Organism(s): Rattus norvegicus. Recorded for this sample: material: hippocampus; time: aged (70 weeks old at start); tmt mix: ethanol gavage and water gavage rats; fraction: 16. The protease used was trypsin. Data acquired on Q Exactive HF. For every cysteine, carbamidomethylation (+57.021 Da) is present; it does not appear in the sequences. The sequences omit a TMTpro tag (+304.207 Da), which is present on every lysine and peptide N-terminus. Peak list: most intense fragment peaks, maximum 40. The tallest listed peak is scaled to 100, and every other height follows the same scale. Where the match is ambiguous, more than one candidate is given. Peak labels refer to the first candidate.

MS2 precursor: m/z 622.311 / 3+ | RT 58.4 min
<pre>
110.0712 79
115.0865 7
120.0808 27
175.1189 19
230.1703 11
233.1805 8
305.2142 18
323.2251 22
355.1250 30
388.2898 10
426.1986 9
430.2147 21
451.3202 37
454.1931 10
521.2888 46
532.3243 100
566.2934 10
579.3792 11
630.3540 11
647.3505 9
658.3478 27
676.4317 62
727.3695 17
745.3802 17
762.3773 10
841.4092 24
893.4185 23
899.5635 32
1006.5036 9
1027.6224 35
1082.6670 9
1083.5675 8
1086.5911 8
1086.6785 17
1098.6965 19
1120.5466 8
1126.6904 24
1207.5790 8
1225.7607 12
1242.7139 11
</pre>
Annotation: 175.1189: y1 +R; 532.3243: y4 +PFI; 647.3505: y5 +D; 762.3773: y6 +D; 893.4185: y7 +M; 1006.5036: y8 +I; 1120.5466: y9 +N; 1207.5790: y10 +S; 521.2888: b2 +TN(+0.98); 658.3478: b3 +H; 745.3802: b4 +S; 430.2147: b5^2 +N; 727.3695: b4-H2O; 841.4092: b5-H2O; 630.3540: a3; 110.0712: H immonium; 120.0808: F immonium; 305.2142: tag ion
Best hit: TN(+0.98)HSNIMDDPFIR - confident
Mods: deamidation on N2
Monoisotopic mass: 1863.9110 Da
Intensity explained: 54%
Bonds covered: 9 of 12
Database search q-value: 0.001
Species: Rattus norvegicus
Observed mass: 1863.911 Da
Order taken from the database: T1-N2, P10-I12